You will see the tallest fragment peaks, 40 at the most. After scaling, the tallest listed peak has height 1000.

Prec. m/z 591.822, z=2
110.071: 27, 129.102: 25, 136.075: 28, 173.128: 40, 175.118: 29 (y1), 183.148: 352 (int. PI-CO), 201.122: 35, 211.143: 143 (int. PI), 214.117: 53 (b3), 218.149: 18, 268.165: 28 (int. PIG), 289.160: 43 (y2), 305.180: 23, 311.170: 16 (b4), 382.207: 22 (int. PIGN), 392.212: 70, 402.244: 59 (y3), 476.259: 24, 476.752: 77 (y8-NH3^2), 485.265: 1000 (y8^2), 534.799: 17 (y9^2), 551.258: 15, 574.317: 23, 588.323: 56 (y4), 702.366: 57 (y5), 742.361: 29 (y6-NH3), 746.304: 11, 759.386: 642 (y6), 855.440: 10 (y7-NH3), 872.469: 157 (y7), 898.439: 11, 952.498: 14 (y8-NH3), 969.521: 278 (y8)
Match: GGVPIGNWLNR
Assignment confidence: 99%
Runners-up: n/a
Formula: C53H83N17O14; Calculated mass: 1181.6305 Da; Explained intensity: 90%; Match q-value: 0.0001; Taxon: Mycolicibacterium smegmatis; Precursor neutral mass: 1181.629 Da

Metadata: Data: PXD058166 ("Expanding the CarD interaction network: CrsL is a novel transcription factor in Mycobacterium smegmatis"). The sample was prepared from Mycolicibacterium smegmatis. The digesting enzyme was trypsin. Recorded with HCD fragmentation (instrument: Orbitrap Fusion Lumos).